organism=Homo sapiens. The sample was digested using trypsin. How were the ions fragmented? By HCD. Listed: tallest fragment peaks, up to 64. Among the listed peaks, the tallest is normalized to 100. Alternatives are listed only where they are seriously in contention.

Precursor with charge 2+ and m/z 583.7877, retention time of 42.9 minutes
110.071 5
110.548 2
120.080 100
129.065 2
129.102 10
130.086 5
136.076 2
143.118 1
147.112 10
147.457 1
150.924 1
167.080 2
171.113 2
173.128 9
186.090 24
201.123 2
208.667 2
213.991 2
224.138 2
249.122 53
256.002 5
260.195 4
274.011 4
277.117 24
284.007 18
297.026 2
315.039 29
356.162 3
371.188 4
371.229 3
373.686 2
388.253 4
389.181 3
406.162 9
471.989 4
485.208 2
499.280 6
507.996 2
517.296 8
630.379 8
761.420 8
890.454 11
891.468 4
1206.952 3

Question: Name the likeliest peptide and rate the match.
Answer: FEEMIQ[Deamidated]QIK
Confidence in the match: almost certain

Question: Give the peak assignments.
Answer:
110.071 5 ?
110.548 2 ?
120.080 100 imm. F
129.065 2 ?
129.102 10 y(1)-H2O
130.086 5 y(1)-NH3
136.076 2 ?
143.118 1 ?
147.112 10 y(1)
147.457 1 ?
150.924 1 ?
167.080 2 ?
171.113 2 ?
173.128 9 ?
186.090 24 ?
201.123 2 ?
208.667 2 ?
213.991 2 ?
224.138 2 ?
249.122 53 a(2)
256.002 5 ?
260.195 4 y(2)
274.011 4 ?
277.117 24 b(2)
284.007 18 ?
297.026 2 ?
315.039 29 ?
356.162 3 ?
371.188 4 int IQ[Deamidated]Q
371.229 3 y(3)-NH3
373.686 2 ?
388.253 4 y(3)
389.181 3 ?
406.162 9 b(3)
471.989 4 ?
485.208 2 ?
499.280 6 ?
507.996 2 ?
517.296 8 y(4)
630.379 8 y(5)
761.420 8 y(6)
890.454 11 y(7)
891.468 4 ?
1206.952 3 ?

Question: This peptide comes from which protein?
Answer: T-complex protein 1 subunit epsilon (CCT5, P48643), residues 285 to 293.